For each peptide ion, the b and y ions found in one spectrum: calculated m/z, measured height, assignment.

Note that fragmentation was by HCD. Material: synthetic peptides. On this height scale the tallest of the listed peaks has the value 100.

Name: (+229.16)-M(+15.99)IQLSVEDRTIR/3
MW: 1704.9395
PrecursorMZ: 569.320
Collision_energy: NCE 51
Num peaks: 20
175.119 100 y1
273.180 47 y4 2+
288.203 20 y2
330.693 20 y5 2+
377.206 30 b1
389.251 37 y3
395.214 2 y6 2+
444.749 6 y7 2+
488.265 4 y8 2+
490.290 11 b2
544.807 3 y9 2+
545.352 9 y4
608.836 2 y10 2+
618.348 9 b3
665.378 2 y11 2+
789.421 1 y6
888.490 2 y7
975.522 2 y8
1046.575 2 b7
1088.606 1 y9

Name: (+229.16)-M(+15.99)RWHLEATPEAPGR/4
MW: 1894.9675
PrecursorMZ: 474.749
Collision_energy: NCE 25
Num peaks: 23
165.100 19 y3 2+
175.119 7 y1
200.619 4 y4 2+
232.140 5 y2
313.666 80 y6 2+
329.193 64 y3
364.190 2 y7 2+
366.862 10 b6 3+
390.541 15 b7 3+
400.230 47 y4
424.224 11 b8 3+
428.726 5 b4 2+
456.575 5 b9 3+
485.268 5 b5 2+
499.589 2 b10 3+
529.273 27 y5
549.789 19 b6 2+
585.308 53 b7 2+
626.326 47 y6
635.832 100 b8 2+
727.373 5 y7
748.880 40 b10 2+
784.398 7 b11 2+

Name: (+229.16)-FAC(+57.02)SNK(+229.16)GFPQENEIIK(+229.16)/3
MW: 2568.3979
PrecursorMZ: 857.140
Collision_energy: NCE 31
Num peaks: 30
376.276 52 y1
377.239 11 b1
448.276 6 b2
489.360 28 y2
583.823 21 b6 2+
600.345 29 y8 2+
602.444 21 y3
608.306 4 b3
612.334 20 b7 2+
685.868 100 b8 2+
731.486 10 y4
734.395 3 b9 2+
798.424 24 b10 2+
809.381 6 b5
845.529 19 y5
862.945 22 b11 2+
919.967 12 b12 2+
938.041 6 y12 2+
974.572 16 y6
981.557 7 y13 2+
984.488 38 b13 2+
1041.030 30 b14 2+
1061.572 12 y14 2+
1097.091 25 y15 2+
1097.572 45 b15 2+
1102.631 7 y7
1199.683 67 y8
1223.661 5 b7
1370.729 25 b8
1403.773 6 y10

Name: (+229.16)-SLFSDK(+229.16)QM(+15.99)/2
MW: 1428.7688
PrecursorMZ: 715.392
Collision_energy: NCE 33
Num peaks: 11
317.202 52 b1
430.286 48 b2
568.839 33 b6 2+
577.355 33 b3
632.869 95 b7 2+
651.370 52 y3
664.387 14 b4
779.414 100 b5
853.429 14 y5
1000.497 10 y6
1113.581 5 y7

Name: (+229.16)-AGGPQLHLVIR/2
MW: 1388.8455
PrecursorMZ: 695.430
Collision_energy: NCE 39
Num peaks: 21
175.119 58 y1
288.203 11 y2
301.207 30 b1
358.229 14 b2
387.271 12 y3
415.250 22 b3
445.756 100 b7 2+
488.309 12 y8 2+
500.355 12 y4
502.298 46 b8 2+
551.832 21 b9 2+
637.414 14 y5
640.362 47 b5
750.498 7 y6
753.446 69 b6
890.505 21 b7
975.610 11 y8
1003.589 7 b8
1032.631 9 y9
1089.653 28 y10
1102.657 8 b9